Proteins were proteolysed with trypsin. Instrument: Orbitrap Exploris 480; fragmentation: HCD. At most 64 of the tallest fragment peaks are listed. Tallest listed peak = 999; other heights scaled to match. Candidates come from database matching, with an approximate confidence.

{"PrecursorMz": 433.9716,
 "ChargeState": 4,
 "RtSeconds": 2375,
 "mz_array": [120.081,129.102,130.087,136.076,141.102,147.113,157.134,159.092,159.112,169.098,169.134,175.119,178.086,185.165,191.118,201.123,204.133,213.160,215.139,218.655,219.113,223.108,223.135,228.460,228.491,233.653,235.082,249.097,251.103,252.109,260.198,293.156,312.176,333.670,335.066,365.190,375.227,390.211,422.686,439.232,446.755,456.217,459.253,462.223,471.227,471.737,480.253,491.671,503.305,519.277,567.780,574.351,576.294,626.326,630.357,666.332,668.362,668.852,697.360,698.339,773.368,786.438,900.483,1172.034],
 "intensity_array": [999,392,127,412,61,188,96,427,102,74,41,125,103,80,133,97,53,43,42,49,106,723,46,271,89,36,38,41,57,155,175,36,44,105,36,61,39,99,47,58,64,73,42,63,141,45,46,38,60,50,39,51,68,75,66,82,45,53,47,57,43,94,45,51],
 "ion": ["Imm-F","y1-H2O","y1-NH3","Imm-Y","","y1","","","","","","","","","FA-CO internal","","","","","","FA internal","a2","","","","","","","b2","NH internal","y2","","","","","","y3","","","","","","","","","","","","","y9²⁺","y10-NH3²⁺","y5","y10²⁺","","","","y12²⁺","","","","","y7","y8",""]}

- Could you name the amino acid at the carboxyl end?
  Lysine, i.e. K.

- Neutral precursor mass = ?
  1731.857 Da, found by subtracting 1.00728 from the m/z and multiplying the difference by 4.

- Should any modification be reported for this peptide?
  No, nothing to report.

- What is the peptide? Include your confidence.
  SYFAINHNPDAKDLK (0.99)

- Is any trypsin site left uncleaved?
  missed=1; after K12.

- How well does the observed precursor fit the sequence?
  Expected m/z 433.9718; deviation -0.4 ppm.

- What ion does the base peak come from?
  Assignment for m/z 120.081: Imm-F, i.e. the immonium ion of phenylalanine.

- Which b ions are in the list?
  b2.